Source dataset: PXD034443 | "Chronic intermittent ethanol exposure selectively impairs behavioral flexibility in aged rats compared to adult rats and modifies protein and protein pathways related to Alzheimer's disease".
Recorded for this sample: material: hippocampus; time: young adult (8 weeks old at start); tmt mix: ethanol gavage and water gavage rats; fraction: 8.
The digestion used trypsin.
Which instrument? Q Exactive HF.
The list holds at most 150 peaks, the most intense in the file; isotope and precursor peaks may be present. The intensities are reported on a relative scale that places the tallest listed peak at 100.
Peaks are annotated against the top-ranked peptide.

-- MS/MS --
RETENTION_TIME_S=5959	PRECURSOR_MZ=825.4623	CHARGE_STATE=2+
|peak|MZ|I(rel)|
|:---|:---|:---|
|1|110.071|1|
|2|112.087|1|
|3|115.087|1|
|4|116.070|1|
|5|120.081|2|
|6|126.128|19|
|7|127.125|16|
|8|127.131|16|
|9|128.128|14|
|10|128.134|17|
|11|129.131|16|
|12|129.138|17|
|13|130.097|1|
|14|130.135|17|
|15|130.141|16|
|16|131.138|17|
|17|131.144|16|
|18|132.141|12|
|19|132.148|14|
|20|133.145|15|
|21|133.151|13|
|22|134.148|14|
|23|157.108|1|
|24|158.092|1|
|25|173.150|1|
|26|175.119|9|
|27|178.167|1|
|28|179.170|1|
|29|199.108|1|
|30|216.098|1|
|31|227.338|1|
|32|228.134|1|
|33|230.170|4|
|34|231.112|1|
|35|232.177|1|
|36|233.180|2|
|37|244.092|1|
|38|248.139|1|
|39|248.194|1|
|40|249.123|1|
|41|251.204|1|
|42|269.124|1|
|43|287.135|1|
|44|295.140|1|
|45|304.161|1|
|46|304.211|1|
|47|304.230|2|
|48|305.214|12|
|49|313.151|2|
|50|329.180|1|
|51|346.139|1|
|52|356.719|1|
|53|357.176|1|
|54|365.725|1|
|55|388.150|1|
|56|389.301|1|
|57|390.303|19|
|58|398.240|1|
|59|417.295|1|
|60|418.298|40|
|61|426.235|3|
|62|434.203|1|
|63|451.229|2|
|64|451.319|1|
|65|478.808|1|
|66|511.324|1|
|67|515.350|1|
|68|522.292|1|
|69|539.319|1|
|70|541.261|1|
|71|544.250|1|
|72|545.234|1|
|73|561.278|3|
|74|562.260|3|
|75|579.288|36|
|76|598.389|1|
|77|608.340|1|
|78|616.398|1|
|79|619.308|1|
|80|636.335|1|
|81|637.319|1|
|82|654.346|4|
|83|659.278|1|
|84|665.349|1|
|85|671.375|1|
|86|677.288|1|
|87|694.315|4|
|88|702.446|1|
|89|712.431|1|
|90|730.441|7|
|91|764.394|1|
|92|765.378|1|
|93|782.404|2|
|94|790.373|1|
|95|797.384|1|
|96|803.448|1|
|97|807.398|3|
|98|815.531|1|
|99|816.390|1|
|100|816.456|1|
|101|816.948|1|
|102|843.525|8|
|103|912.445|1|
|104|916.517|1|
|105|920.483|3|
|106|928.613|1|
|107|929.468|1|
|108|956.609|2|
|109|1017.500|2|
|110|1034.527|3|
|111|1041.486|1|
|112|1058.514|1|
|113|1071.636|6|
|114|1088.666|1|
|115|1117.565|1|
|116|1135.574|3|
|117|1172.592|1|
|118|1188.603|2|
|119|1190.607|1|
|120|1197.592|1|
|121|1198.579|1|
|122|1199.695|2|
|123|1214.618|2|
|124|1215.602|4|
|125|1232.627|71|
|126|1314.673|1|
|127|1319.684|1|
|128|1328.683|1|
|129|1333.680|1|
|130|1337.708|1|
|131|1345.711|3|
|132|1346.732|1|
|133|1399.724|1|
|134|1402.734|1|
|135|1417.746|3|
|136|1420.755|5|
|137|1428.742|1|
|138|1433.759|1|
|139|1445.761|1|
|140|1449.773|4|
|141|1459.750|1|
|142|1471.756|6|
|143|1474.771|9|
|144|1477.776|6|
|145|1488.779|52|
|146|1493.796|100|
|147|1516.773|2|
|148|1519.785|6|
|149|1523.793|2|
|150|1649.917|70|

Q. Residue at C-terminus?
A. It is arginine (R).

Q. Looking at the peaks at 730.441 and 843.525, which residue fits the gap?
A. A residue mass of 113.084, that of leucine or isoleucine (L/I), matches the observed gap of 113.084.

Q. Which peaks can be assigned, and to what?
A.
175.119 → y1
304.161 → y2
451.229 → y3
579.288 → y4
694.315 → y5
807.398 → y6
920.483 → y7
1034.527 → y8
1135.574 → y9
1232.627 → y10
418.298 → b1
515.350 → b2
616.398 → b3
730.441 → b4
843.525 → b5
956.609 → b6
1071.636 → b7
1199.695 → b8
157.108 → y1-H2O
158.092 → y1-NH3
287.135 → y2-NH3
434.203 → y3-NH3
561.278 → y4-H2O
562.260 → y4-NH3
677.288 → y5-NH3
790.373 → y6-NH3
1017.500 → y8-NH3
1117.565 → y9-H2O
1214.618 → y10-H2O
1215.602 → y10-NH3
598.389 → b3-H2O
712.431 → b4-H2O
390.303 → a1
702.446 → a4
815.531 → a5
928.613 → a6
816.456 → precursor-H2O^2
1649.917 → precursor
199.108 → internal PT
216.098 → internal TN
228.134 → internal NL
244.092 → internal DQ
295.140 → internal PTN-H2O
313.151 → internal PTN
329.180 → internal TNL
357.176 → internal LDQ
426.235 → internal PTNL
539.319 → internal PTNLL
654.346 → internal PTNLLD
112.087 → R-NH3 immonium
120.081 → F immonium
305.214 → tag ion
126.128 → reporter ion
127.125 → reporter ion
127.131 → reporter ion
128.128 → reporter ion
128.134 → reporter ion
129.131 → reporter ion
129.138 → reporter ion
130.135 → reporter ion
130.141 → reporter ion
131.138 → reporter ion
131.144 → reporter ion
132.141 → reporter ion
132.148 → reporter ion
133.145 → reporter ion
133.151 → reporter ion
134.148 → reporter ion

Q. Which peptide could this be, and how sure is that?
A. [+304.2071]-LPTNLLDQFER (99%)